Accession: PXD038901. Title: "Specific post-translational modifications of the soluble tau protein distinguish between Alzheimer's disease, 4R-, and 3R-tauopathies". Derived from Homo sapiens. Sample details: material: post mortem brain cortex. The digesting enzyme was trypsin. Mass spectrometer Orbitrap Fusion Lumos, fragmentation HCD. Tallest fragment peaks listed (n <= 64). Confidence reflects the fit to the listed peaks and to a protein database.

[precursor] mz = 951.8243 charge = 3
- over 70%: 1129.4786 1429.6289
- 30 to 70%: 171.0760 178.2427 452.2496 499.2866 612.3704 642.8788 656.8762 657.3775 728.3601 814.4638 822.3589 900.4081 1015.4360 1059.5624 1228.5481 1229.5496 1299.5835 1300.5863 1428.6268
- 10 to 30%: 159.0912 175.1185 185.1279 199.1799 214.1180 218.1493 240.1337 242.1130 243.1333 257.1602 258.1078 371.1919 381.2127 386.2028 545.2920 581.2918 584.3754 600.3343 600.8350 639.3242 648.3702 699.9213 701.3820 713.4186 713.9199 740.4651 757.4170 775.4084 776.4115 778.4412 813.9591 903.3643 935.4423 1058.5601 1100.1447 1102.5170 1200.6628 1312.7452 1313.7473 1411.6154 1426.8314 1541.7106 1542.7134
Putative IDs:
1) KQEIIKTTEQLIEAVNN(deam)GDFEAYAK: 99%
Modifications: deamidation on N17
Formula: C126H201N31O44
Theoretical neutral mass: 2852.4444 Da
Bond coverage: 18 of 24
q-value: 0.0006
Protein: Calcium/calmodulin-dependent protein kinase type II subunit beta (CAMK2B, Q13554)
Residues: 535-559
Peak annotations: 218.1493 [y2], 381.2127 [y3], 452.2496 [y4], 581.2918 [y5], 728.3601 [y6], 900.4081 [y8], 1015.4360 [y9], 1129.4786 [y10], 1228.5481 [y11], 1299.5835 [y12], 1428.6268 [y13], 1541.7106 [y14], 257.1602 [b2], 386.2028 [b3], 499.2866 [b4], 612.3704 [b5], 740.4651 [b6], 600.3343 [b10²⁺], 1312.7452 [b11], 656.8762 [b11²⁺], 713.4186 [b12²⁺], 240.1337 [b2-NH3], 584.3754 [a5], 214.1180 [internal-VN], 243.1333 [internal-EI], 258.1078 [internal-QE], 371.1919 [internal-QEI], 600.8350 [b10²⁺ iso1], 657.3775 [b11²⁺ iso1], 713.9199 [b12²⁺ iso1], 1229.5496 [y11 iso1], 1300.5863 [y12 iso1], 1429.6289 [y13 iso1], 1542.7134 [y14 iso1]